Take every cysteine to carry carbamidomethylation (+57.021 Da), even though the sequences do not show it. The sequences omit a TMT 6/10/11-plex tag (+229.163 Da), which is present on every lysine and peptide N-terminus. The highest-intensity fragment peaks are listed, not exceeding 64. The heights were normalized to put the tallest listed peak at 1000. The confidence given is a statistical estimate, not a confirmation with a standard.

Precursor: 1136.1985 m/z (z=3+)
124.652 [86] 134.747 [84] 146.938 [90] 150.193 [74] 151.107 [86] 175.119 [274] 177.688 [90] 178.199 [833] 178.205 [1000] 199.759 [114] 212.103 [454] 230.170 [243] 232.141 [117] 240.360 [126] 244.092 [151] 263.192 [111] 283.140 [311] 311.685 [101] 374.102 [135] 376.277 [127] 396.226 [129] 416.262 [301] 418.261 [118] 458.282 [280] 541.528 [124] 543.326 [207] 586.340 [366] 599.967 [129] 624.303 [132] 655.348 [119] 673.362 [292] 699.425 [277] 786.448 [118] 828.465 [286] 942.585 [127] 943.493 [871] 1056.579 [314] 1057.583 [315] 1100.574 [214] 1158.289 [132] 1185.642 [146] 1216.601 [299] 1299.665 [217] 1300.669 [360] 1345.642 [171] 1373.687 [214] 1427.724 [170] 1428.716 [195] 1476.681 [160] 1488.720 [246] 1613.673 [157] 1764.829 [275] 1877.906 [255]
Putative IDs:
  IDQIEDLQDQLEDMM(+15.99)EDANEIQEALGR 50%
  IDQIEDLQDQLEDM(+15.99)MEDANEIQEALGR 45%
Peak assignments for the leading candidate: 175.119 -> y1 +R | 232.141 -> y2 +G | 416.262 -> y4 +AL | 673.362 -> y6 +QE | 786.448 -> y7 +I | 1100.574 -> y10 +ANE | 458.282 -> b2 +ID | 586.340 -> b3 +Q | 699.425 -> b4 +I | 828.465 -> b5 +E | 943.493 -> b6 +D | 1056.579 -> b7 +L | 1299.665 -> b9 +QD | 1427.724 -> b10 +Q | 655.348 -> y6-H2O | 230.170 -> tag ion | 1057.583 -> b7+i | 1428.716 -> b10+i

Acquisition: Sample: Mus musculus. The digesting enzyme was trypsin. Run on Orbitrap Fusion Lumos, fragmented with HCD.